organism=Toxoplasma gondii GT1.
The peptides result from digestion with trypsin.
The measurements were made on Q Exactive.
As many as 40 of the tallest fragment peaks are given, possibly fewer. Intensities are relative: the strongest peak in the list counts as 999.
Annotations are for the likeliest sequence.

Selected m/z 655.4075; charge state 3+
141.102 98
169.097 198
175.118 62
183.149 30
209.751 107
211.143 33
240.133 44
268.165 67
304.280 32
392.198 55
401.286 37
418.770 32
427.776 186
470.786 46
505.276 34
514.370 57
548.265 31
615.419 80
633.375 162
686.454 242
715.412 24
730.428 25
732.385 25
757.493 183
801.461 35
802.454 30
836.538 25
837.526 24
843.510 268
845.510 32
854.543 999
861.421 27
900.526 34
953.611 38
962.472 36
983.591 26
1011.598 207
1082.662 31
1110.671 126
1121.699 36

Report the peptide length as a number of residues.
18 residues in total.

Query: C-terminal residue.
Arginine (R).

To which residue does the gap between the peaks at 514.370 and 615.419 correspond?
Subtraction gives 101.049, which matches the residue mass of threonine (T) (101.048).

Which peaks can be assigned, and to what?
175.118 [y1]; 401.286 [y3]; 514.370 [y4]; 615.419 [y5]; 686.454 [y6]; 757.493 [y7]; 854.543 [y8]; 427.776 [y8^2+]; 953.611 [y9]; 1121.699 [y11]; 633.375 [b5]; 730.428 [b6]; 843.510 [b7]; 470.786 [b8^2+]; 1011.598 [b9]; 1110.671 [b10]; 836.538 [y8-H2O]; 837.526 [y8-NH3]; 418.770 [y8-H2O^2+]; 141.102 [PA-CO internal]; 169.097 [PA internal]; 183.149 [LP-CO internal]; 211.143 [LP internal]; 240.133 [PAA internal]; 268.165 [PAV internal]; 392.198 [PFF internal]; 505.276 [PFFL internal]; 715.412 [PFFLPL internal]

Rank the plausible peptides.
KPFFLPLPAVPAATLLLR - very strong

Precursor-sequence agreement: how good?
Computed m/z 655.4080, giving -0.8 ppm error.

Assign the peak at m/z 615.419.
m/z 615.419 is assigned as y5, that is, the last 5 residues (TLLLR), charge 1+.